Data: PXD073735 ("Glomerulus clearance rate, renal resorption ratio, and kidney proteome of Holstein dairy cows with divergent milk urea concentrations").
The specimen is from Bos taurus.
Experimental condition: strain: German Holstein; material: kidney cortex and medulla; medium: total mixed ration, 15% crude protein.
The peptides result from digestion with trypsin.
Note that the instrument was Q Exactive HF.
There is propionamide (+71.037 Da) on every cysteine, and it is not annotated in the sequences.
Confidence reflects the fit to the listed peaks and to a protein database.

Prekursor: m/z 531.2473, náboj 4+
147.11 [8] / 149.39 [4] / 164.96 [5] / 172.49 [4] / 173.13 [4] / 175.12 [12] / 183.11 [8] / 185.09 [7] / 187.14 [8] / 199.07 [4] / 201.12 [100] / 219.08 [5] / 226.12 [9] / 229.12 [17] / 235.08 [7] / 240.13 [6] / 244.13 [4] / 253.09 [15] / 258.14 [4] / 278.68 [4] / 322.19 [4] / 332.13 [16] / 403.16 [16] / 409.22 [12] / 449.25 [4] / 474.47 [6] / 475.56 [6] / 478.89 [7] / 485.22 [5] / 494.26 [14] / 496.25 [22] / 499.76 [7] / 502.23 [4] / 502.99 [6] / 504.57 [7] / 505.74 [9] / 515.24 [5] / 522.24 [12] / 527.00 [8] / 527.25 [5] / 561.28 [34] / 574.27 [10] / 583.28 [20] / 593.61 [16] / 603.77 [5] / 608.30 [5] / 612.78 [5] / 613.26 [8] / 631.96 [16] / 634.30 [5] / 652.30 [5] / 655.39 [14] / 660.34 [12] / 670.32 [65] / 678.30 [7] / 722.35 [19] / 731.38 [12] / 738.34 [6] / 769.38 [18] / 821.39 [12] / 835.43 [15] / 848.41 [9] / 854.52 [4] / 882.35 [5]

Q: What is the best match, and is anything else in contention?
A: DLN[+0.9840]HKENEEDKVSSSSFR
Confidence in the match: good
Runners-up: nothing close

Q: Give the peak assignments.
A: 201.12 a2; 670.32 y6; 496.25 y4; 583.28 y5; 769.38 y7; 229.12 b2; 593.61 y15+++; 631.96 y16+++; 253.09 internal N[+0.9840]H; 409.22 y3; 821.39 y14++; 175.12 y1; 527.00 prec-NH3++++; 738.34 b6; 527.25 prec-NH3++++ iso1; 322.19 y2; 244.13 internal DK; 449.25 y8++

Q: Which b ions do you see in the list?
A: b2 and b6.

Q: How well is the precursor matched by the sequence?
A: Calc. m/z 531.2475, error -0.5 ppm.